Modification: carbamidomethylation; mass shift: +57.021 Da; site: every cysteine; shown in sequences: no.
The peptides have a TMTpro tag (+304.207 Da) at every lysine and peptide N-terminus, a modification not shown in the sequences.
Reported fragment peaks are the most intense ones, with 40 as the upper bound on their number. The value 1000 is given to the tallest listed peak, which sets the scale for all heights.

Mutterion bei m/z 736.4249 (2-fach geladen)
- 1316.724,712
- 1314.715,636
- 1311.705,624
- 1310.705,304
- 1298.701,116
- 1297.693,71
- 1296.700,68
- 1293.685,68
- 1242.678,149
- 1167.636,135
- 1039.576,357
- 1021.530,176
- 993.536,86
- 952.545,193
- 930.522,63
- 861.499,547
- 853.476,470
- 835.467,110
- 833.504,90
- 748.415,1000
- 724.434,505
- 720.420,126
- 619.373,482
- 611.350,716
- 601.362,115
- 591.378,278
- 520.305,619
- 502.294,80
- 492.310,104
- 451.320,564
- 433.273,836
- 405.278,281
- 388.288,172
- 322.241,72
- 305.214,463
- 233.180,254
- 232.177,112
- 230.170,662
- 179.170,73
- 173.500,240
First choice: QSVELCK (confidence 99%)
Precursor error: -0.6 ppm; Matched intensity: 64%; Cleavages seen: 6 of 6; Species: Rattus norvegicus; Neutral mass: 1470.835 Da
Assigned peaks:
451.320 → y1
611.350 → y2
724.434 → y3
853.476 → y4
952.545 → y5
1039.576 → y6
433.273 → b1
520.305 → b2
619.373 → b3
748.415 → b4
861.499 → b5
1021.530 → b6
835.467 → y4-H2O
502.294 → b2-H2O
601.362 → b3-H2O
405.278 → a1
492.310 → a2
591.378 → a3
720.420 → a4
833.504 → a5
993.536 → a6
305.214 → tag ion

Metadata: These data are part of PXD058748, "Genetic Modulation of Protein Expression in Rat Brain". The sample derives from Rattus norvegicus. The sample: material: whole brain. The proteins had been digested by trypsin. Instrument: Orbitrap Fusion; fragmentation: HCD.